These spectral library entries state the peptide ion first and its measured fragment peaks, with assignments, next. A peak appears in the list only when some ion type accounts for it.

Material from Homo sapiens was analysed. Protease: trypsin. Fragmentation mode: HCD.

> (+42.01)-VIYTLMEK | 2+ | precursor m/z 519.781
BEGIN PEAKS
m/z=114.092; int=14.1; id=a1,
m/z=129.103; int=1.2; id=y1-H2O,
m/z=136.076; int=10.3; id=Imm-Y,
m/z=142.087; int=8.9; id=b1,
m/z=147.113; int=3.6; id=y1,
m/z=249.160; int=22.6; id=internal IY-CO,
m/z=255.171; int=20.6; id=b2,
m/z=258.146; int=2.6; id=y2-H2O,
m/z=276.156; int=5.3; id=y2,
m/z=277.156; int=12.9; id=internal IY,
m/z=360.192; int=3.5; id=internal IYT-H2O,
m/z=378.203; int=4.2; id=internal IYT,
m/z=383.694; int=1.2; id=y6-H2O^2,
m/z=392.700; int=3.2; id=y6^2,
m/z=407.197; int=11.2; id=y3,
m/z=418.235; int=3.1; id=b3,
m/z=440.237; int=19.4; id=y7-H2O^2,
m/z=449.242; int=20.6; id=y7^2,
m/z=475.222; int=1.2; id=internal TLME,
m/z=501.273; int=3.3; id=b4-H2O,
m/z=509.244; int=1.0; id=internal YTLM,
m/z=510.778; int=1.4; id=precursor-H2O^2,
m/z=603.319; int=1.5; id=y5-H2O,
m/z=614.357; int=2.9; id=b5-H2O,
m/z=621.329; int=63.8; id=y5,
m/z=766.382; int=7.6; id=y6-H2O,
m/z=784.393; int=100.0; id=y6,
m/z=879.463; int=2.6; id=y7-H2O,
m/z=897.477; int=34.0; id=y7
END PEAKS
Confidence: 99%

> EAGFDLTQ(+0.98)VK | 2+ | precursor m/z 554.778
BEGIN PEAKS
m/z=120.081; int=82.2; id=Imm-F,
m/z=129.102; int=6.4; id=y1-H2O,
m/z=130.086; int=9.2; id=y1-NH3,
m/z=147.112; int=20.7; id=y1,
m/z=173.092; int=30.7; id=a2,
m/z=177.102; int=41.7; id=internal GF-CO,
m/z=183.076; int=30.1; id=b2-H2O,
m/z=201.086; int=10.3; id=b2,
m/z=201.123; int=2.1; id=internal DL-CO,
m/z=205.097; int=11.8; id=internal GF,
m/z=228.170; int=2.1; id=y2-H2O,
m/z=229.118; int=2.9; id=internal DL,
m/z=231.096; int=4.5; id=internal TQ(+0.98),
m/z=240.096; int=1.6; id=b3-H2O,
m/z=246.180; int=29.2; id=y2,
m/z=258.107; int=3.5; id=b3,
m/z=263.102; int=8.7; id=internal FD,
m/z=312.154; int=4.0; id=internal DLT-H2O,
m/z=320.123; int=26.6; id=internal GFD,
m/z=330.164; int=4.8; id=internal DLT,
m/z=344.181; int=2.0; id=y6-NH3^2,
m/z=357.212; int=12.5; id=y3-H2O,
m/z=375.223; int=8.1; id=y3,
m/z=387.164; int=12.2; id=b4-H2O,
m/z=391.160; int=1.8; id=internal AGFD,
m/z=426.230; int=4.0; id=y7^2,
m/z=433.206; int=1.8; id=internal GFDL,
m/z=445.735; int=2.0; id=y8-H2O^2,
m/z=458.258; int=1.7; id=y4-H2O,
m/z=459.205; int=5.8; id=internal DLTQ(+0.98),
m/z=476.270; int=35.7; id=y4,
m/z=502.192; int=22.5; id=b5-H2O,
m/z=571.345; int=3.1; id=y5-H2O,
m/z=589.355; int=36.4; id=y5,
m/z=615.277; int=3.3; id=b6-H2O,
m/z=686.369; int=8.1; id=y6-H2O,
m/z=704.381; int=100.0; id=y6,
m/z=716.321; int=3.4; id=b7-H2O,
m/z=851.448; int=9.4; id=y7,
m/z=890.460; int=2.1; id=y8-H2O,
m/z=908.471; int=42.1; id=y8,
m/z=979.506; int=4.7; id=y9
END PEAKS
Confidence: 99%